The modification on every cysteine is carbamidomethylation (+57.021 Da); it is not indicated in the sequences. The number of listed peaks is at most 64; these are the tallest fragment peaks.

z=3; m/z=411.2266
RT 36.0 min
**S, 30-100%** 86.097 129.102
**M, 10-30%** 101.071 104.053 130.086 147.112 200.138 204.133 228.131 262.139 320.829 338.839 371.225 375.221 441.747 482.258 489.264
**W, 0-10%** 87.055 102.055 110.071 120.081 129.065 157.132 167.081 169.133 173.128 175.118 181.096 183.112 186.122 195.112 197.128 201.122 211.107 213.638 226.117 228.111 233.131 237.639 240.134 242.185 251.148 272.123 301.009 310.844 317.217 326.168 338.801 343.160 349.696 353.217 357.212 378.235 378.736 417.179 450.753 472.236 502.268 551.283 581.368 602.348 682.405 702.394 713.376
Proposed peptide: LKEMQLNLDK (99%)
PTMs: none
Monoisotopic mass: 1230.6642 Da
Precursor mass error: -5.1 ppm
Matched intensity: 61%
Cleavages seen: 8 of 9
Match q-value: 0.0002
Source protein: Periplasmic heavy metal sensor (NITMOv2_3763, A0A0K2GH25)
Residues: 82-91
Observed mass: 1230.658 Da
Peaks accounted for:
147.112: y1
262.139: y2
375.221: y3
489.264: y4
602.348: y5
242.185: b2
371.225: b3
502.268: b4
129.102: y1-H2O
130.086: y1-NH3
357.212: y3-H2O
472.236: y4-NH3
713.376: y6-NH3
551.283: y9-NH3++
353.217: b3-H2O
200.138: internal LN-CO
228.131: internal LN
343.160: internal NLD
86.097: Imm-L/I
87.055: Imm-N
101.071: Imm-Q
102.055: Imm-E
104.053: Imm-M

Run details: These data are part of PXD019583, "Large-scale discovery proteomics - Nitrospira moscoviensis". The sample comes from Nitrospira moscoviensis. Recorded for this sample: run type: fraction series; strain: M-1; genome: NZ_CP011801.1; material: cells; medium: NOB mineral salts medium with nitrite; setting: membrane bioreactor, steady state; extract: soluble protein fraction, high pH reversed-phase fractionated; fraction: high pH fraction 6. Protease for the digest: trypsin. Acquired on Q Exactive.